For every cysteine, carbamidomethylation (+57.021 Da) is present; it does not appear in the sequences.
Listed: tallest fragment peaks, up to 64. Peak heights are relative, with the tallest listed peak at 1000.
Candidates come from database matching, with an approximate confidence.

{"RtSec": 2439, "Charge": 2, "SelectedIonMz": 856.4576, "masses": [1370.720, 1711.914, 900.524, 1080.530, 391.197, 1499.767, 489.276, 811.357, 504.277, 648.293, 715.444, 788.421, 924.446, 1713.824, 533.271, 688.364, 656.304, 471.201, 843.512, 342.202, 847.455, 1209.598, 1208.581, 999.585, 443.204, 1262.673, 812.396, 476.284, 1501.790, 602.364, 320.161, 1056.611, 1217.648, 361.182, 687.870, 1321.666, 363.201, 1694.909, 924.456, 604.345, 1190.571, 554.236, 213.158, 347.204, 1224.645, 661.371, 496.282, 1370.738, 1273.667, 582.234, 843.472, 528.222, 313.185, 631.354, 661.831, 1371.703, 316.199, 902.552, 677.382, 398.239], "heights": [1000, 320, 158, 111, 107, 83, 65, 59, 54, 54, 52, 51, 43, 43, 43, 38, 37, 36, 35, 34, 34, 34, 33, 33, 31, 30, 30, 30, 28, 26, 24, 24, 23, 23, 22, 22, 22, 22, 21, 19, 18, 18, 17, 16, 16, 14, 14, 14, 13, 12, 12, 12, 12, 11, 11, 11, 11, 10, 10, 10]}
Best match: VLEPGCGVGGALLAAATR
Reliability: secure, 99%
Other candidates: none in contention
Modifications: only the fixed ones
Formula: C73H126N22O23S
Theoretical neutral mass: 1710.9087 Da
Mass error: -4.7 ppm
Explained intensity: 63%
Backbone bonds with an ion: 12 of 17
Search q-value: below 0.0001
Species: Caulobacter vibrioides
Order taken from the database: V1-L2, G10-A11, A16-R18
Labelled peaks: 347.20 (y3), 489.28 (y5), 602.36 (y6), 715.44 (y7), 843.51 (y9), 900.52 (y10), 999.59 (y11), 1056.61 (y12), 1273.67 (y14), 1370.72 (y15), 1499.77 (y16), 213.16 (b2), 342.20 (b3), 496.28 (b5), 656.30 (b6), 812.40 (b8), 847.46 (p-H2O++), 1711.91 (p), 471.20 (int. PGCGV), 528.22 (int. PGCGVG)
Another precursor seems to contribute: GVYALQGVLYDATGER (2+, m/z 856.44): 320.16 (b3), 361.18 (y3), 391.20 (b4), 533.27 (y5), 648.29 (y6), 811.36 (y7), 924.45 (y8), 1080.53 (y10), 1208.58 (y11), 1321.67 (y12)

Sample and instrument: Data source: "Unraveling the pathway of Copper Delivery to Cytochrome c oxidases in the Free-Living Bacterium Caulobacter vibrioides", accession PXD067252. The material is from Caulobacter vibrioides NA1000. Sample details: strain: NA1000; material: whole cells. The digesting enzyme was trypsin. The instrument used was timsTOF Pro.